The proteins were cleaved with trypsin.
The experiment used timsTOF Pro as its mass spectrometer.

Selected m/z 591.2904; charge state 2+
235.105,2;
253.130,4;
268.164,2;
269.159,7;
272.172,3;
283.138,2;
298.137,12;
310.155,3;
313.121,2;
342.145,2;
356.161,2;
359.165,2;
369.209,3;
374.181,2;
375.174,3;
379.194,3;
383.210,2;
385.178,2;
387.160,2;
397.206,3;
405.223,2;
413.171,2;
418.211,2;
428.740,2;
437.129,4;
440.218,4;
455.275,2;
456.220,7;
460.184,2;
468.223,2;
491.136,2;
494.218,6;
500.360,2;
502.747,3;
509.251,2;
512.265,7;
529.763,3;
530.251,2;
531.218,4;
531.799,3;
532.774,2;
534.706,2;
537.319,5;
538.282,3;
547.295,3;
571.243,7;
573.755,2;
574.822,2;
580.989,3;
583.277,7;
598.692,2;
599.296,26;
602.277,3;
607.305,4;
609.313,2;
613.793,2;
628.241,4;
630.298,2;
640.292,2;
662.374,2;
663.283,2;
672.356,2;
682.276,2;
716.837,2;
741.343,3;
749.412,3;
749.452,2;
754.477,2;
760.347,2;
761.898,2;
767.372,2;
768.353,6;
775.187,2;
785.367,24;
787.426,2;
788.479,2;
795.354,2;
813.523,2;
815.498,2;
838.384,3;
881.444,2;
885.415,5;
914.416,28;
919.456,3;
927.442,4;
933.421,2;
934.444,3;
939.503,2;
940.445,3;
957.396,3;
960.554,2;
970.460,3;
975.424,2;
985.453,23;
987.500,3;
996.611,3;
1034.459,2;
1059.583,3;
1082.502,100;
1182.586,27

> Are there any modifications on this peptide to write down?
No modification to report.

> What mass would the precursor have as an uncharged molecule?
1180.566 Da, found by subtracting 1.00728 from the m/z and multiplying the difference by 2.

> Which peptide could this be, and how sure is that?
VPAEWSGWLH (0.99)

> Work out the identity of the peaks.
269.16  y2
512.27  y4
599.30  y5
785.37  y6
914.42  y7
985.45  y8
1082.50  y9
268.16  b3
397.21  b4
583.28  b5
767.37  y6-H2O
379.19  b4-H2O
369.21  a4
298.14  internal PAE
460.18  internal EWSG

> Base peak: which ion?
The ion at m/z 1082.502 is y9, corresponding to the last 9 residues (PAEWSGWLH), charge 1+.

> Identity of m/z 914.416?
m/z 914.416 is assigned as y7, that is, the last 7 residues (EWSGWLH), charge 1+.

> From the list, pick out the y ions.
y2, y4, y5, y6, y7, y8 and y9.